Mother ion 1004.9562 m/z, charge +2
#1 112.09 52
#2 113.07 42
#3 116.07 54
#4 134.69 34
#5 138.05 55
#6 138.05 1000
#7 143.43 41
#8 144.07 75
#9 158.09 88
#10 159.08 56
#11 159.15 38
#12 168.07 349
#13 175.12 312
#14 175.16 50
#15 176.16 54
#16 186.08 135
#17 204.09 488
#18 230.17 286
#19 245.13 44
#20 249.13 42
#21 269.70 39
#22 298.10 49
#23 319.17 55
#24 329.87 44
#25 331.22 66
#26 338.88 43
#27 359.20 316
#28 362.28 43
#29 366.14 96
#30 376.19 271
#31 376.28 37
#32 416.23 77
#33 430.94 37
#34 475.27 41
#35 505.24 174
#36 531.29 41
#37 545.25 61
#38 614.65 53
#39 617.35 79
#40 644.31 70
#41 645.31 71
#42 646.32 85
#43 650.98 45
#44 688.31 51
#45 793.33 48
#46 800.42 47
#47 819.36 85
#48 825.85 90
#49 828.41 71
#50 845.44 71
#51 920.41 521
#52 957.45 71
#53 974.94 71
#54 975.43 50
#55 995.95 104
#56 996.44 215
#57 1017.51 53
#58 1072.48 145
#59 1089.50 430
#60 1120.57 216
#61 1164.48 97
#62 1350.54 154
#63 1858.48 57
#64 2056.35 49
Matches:
- [TMT6plex]-EGSRGEEDTGQEEGGSR, 0.99
Explained intensity: 46%
Cleavages seen: 10 of 16
Residues the ladder does not order: S3-R4, G5-E6, E7-D8, G10-E12, G15-S16
Matched peaks:
#1 112.09 52 Imm-R-NH3
#2 113.07 42 ?
#3 116.07 54 ?
#4 134.69 34 ?
#5 138.05 55 ?
#6 138.05 1000 ?
#7 143.43 41 ?
#8 144.07 75 ?
#9 158.09 88 y1-NH3
#10 159.08 56 int(TG)
#11 159.15 38 ?
#12 168.07 349 ?
#13 175.12 312 y1
#14 175.16 50 ?
#15 176.16 54 ?
#16 186.08 135 ?
#17 204.09 488 ?
#18 230.17 286 tag ion
#19 245.13 44 y2-NH3
#20 249.13 42 ?
#21 269.70 39 ?
#22 298.10 49 ?
#23 319.17 55 y3
#24 329.87 44 ?
#25 331.22 66 a1
#26 338.88 43 ?
#27 359.20 316 ?
#28 362.28 43 ?
#29 366.14 96 ?
#30 376.19 271 y4
#31 376.28 37 ?
#32 416.23 77 b2
#33 430.94 37 ?
#34 475.27 41 a3
#35 505.24 174 y5
#36 531.29 41 ?
#37 545.25 61 b8++
#38 614.65 53 ?
#39 617.35 79 ?
#40 644.31 70 ?
#41 645.31 71 ?
#42 646.32 85 ?
#43 650.98 45 ?
#44 688.31 51 ?
#45 793.33 48 ?
#46 800.42 47 ?
#47 819.36 85 y8
#48 825.85 90 y16++
#49 828.41 71 b6-NH3
#50 845.44 71 b6
#51 920.41 521 y9
#52 957.45 71 b7-NH3
#53 974.94 71 ?
#54 975.43 50 ?
#55 995.95 104 p-H2O++
#56 996.44 215 p-NH3++
#57 1017.51 53 ?
#58 1072.48 145 b8-NH3
#59 1089.50 430 b8
#60 1120.57 216 ?
#61 1164.48 97 y11
#62 1350.54 154 y13
#63 1858.48 57 ?
#64 2056.35 49 ?

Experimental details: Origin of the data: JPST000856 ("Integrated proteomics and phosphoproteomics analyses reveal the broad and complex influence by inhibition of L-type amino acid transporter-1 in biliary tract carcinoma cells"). The sample is from Homo sapiens. The sample: strain: KKU-213; material: biliary tract cancer cells; extract: whole proteome. Peptides were generated by digestion with trypsin. The mass spectrometer was Q Exactive.